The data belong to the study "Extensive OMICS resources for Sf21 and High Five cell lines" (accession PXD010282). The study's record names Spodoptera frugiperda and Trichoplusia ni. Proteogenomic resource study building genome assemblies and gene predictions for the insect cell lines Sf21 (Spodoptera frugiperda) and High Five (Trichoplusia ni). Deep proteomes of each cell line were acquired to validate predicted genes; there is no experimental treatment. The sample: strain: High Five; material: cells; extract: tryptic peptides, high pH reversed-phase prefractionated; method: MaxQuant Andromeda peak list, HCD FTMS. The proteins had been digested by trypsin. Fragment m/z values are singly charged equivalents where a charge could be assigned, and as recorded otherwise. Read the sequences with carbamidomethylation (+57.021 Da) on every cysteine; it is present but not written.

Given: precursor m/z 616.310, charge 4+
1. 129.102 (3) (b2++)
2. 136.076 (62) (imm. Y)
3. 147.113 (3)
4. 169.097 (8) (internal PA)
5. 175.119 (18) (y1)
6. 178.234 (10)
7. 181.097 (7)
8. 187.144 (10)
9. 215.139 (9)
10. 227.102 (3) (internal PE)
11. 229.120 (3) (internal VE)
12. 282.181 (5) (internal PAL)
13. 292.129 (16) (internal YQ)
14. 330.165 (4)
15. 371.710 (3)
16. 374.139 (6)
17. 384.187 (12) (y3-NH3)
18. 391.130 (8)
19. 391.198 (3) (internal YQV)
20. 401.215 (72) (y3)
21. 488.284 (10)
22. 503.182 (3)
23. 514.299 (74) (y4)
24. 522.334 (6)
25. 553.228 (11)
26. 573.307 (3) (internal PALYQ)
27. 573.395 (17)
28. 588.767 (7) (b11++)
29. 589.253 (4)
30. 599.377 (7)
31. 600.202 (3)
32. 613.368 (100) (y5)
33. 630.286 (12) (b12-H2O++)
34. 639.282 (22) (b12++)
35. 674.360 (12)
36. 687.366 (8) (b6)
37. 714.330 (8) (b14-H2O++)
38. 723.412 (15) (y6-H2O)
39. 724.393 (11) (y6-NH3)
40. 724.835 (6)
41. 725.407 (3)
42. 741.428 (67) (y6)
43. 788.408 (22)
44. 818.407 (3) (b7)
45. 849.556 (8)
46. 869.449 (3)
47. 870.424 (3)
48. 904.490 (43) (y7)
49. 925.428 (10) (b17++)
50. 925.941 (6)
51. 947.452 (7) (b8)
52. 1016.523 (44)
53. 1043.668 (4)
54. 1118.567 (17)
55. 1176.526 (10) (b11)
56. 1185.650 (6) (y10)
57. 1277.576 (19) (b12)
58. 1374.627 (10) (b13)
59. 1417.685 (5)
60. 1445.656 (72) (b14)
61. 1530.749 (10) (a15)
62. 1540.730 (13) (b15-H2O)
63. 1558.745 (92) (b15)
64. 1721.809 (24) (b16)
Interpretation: KKVESDMEGGDTPALYQVLPER
Reliability: near certain
Modified residues: none
Theoretical neutral mass: 2461.2159 Da
Bonds covered: 14 of 21
Observed mass: 2461.211 Da